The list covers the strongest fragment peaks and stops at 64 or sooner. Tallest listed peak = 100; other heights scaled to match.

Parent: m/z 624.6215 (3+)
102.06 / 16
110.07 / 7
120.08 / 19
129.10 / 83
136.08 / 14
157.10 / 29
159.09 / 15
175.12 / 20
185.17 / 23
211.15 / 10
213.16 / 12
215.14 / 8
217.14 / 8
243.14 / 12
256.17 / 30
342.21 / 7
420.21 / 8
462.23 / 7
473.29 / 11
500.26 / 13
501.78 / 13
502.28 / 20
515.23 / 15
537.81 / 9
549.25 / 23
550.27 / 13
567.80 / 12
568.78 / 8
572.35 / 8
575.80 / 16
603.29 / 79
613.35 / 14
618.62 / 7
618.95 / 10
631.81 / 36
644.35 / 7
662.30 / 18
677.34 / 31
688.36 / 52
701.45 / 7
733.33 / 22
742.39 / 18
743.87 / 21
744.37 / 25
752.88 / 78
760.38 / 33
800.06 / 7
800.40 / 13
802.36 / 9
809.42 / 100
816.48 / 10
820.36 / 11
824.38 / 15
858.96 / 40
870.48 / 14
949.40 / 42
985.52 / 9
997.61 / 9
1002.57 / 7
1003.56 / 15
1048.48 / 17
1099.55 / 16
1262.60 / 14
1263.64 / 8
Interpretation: RQDDFASEVM[Oxidation]KEMNR - very strong
Calculated monoisotopic mass: 1870.8302 Da
Explained intensity: 31%
Backbone bonds with an ion: 10 of 14
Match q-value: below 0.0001
Measured neutral mass: 1870.843 Da
Order not shown by the fragments: R1-D4, M13-N14
Peaks accounted for: 102.06 [immonium E], 120.08 [immonium F], 175.12 [y1], 420.21 [y3], 462.23 [y7(2+)], 515.23 [b4], 549.25 [y4], 603.29 [precursor-CH4SO(3+)], 618.62 [precursor-H2O(3+)], 618.95 [precursor-NH3(3+)], 662.30 [b5], 677.34 [y5], 733.33 [b6], 760.38 [y6-CH4SO], 802.36 [b7-H2O], 820.36 [b7], 824.38 [y6], 949.40 [b8], 1048.48 [b9]
Likely also present: GVVLELYNDKELSHTR/3 at m/z 625.00, with 157.10 [b2], 256.17 [b3], 500.26 [y4], 742.39 [y6], 870.48 [y7], 1099.55 [y9]

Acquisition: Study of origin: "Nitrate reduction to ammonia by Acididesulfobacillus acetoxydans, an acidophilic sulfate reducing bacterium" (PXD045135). Sample source (organism): Acididesulfobacillus acetoxydans. Conditions of this sample: strain: DSM 29876; material: cells; medium: anoxic basal medium with glycerol and yeast extract; time: mid-exponential phase; treatment: nitrate as electron acceptor (20 mM nitrate). Protein digestion was performed with trypsin. Spectra from Orbitrap Exploris 480, fragmentation method HCD.